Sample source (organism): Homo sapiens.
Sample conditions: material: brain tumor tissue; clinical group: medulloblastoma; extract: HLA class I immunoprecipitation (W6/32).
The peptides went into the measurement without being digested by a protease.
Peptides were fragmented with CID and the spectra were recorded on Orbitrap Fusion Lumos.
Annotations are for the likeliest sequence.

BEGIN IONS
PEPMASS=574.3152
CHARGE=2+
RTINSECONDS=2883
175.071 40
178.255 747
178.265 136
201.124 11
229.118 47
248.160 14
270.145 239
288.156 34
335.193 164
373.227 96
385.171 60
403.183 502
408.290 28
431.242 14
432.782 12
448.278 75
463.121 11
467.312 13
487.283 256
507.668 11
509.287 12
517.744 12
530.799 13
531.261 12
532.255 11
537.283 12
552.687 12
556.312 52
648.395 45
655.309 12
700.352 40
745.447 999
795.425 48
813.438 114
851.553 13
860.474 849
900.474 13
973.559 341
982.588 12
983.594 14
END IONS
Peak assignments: y2 (248.160), y3 (335.193), y4 (448.278), y6 (648.395), y7 (745.447), y7++ (373.227), y8 (860.474), y9 (973.559), y9++ (487.283), y10++ (530.799), b2 (175.071), b3 (288.156), b4 (403.183), b7 (700.352), b8 (813.438), b9 (900.474), b3-H2O (270.145), b4-H2O (385.171), b8-H2O (795.425), int. SI (201.124), int. ID (229.118)
Match: SSIDPSLLSTK - firm, 99%
Elemental formula: C49H86N12O19; Matched intensity: 78%; Bond coverage: 8 of 10; Species: Homo sapiens; Neutral mass: 1146.616 Da; Order not fixed by the main ion series: S6-L7, T10-K11